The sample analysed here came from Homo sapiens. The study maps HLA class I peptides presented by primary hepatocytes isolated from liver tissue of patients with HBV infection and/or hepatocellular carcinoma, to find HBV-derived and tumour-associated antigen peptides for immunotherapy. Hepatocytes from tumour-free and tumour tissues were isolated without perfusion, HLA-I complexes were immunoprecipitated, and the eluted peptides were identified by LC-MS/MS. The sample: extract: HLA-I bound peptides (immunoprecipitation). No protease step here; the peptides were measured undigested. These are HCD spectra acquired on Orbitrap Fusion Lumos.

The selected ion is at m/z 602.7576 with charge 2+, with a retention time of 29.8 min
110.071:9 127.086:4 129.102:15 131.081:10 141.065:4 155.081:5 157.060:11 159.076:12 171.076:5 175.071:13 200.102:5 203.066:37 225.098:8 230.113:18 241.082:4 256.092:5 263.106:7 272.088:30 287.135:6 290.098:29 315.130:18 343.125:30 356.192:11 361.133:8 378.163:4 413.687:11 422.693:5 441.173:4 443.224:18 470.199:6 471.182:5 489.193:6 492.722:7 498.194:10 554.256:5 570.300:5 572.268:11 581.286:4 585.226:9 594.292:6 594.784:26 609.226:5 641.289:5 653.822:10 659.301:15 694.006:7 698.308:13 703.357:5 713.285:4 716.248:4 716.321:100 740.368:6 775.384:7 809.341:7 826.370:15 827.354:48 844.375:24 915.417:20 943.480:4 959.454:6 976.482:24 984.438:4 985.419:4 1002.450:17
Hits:
1. SDSAQGSESHSL, probability 0.99
Mods: none | Formula: C46H73N15O23 | Calculated mass: 1203.5004 Da | Precursor mass error: +0.2 ppm | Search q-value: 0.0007 | Source protein: HLA class I histocompatibility antigen, alpha chain E (HLA-E, P13747) | Protein positions: 347-358 | Protein's organism: Homo sapiens | Neutral mass: 1203.501 Da
Ions assigned: 110.071 is imm. H, 131.081 is int. SA-CO, 141.065 is int. SA-H2O, 159.076 is int. SA, 175.071 is a2, 200.102 is int. AQ, 203.066 is b2, 225.098 is int. SH, 272.088 is b3-H2O, 287.135 is int. SAQ, 290.098 is b3, 343.125 is b4-H2O, 356.192 is y3, 361.133 is b4, 413.687 is y8-H2O++, 422.693 is y8++, 441.173 is int. SESH, 443.224 is y4, 471.182 is b5-H2O, 489.193 is b5, 492.722 is y10-H2O++, 554.256 is y5-H2O, 572.268 is y5, 641.289 is y6-H2O, 659.301 is y6, 698.308 is y7-H2O, 716.321 is y7, 826.370 is y8-H2O, 827.354 is y8-NH3, 844.375 is y8, 915.417 is y9, 984.438 is y10-H2O, 985.419 is y10-NH3, 1002.450 is y10